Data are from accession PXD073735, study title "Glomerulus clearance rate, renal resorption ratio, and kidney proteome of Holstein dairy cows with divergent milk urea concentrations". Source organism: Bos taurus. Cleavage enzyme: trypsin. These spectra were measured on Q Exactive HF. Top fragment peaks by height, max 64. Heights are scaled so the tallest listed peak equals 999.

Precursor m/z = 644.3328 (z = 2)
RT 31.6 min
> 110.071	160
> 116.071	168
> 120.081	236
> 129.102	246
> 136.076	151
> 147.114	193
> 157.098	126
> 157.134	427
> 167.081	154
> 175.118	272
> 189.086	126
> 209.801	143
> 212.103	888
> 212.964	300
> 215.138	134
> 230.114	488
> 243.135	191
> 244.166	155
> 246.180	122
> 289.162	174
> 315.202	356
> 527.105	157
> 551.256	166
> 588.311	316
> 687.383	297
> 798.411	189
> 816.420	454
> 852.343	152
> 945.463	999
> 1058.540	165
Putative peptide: ASAIEEVNNNVK - secure, 99%
PTMs: none
Calculated monoisotopic mass: 1286.6466 Da
Explained intensity: 58%
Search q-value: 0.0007
Species: Bos taurus
Stretches of unproven order: A1-A3
What each peak is:
> 110.071	160 unknown
> 116.071	168 unknown
> 120.081	236 unknown
> 129.102	246 y1-18
> 136.076	151 unknown
> 147.114	193 y1
> 157.098	126 unknown
> 157.134	427 unknown
> 167.081	154 unknown
> 175.118	272 unknown
> 189.086	126 unknown
> 209.801	143 unknown
> 212.103	888 b3-18
> 212.964	300 unknown
> 215.138	134 internal-IE-28
> 230.114	488 b3
> 243.135	191 internal-IE
> 244.166	155 unknown
> 246.180	122 y2
> 289.162	174 unknown
> 315.202	356 unknown
> 527.105	157 unknown
> 551.256	166 unknown
> 588.311	316 y5
> 687.383	297 y6
> 798.411	189 y7-18
> 816.420	454 y7
> 852.343	152 unknown
> 945.463	999 y8
> 1058.540	165 y9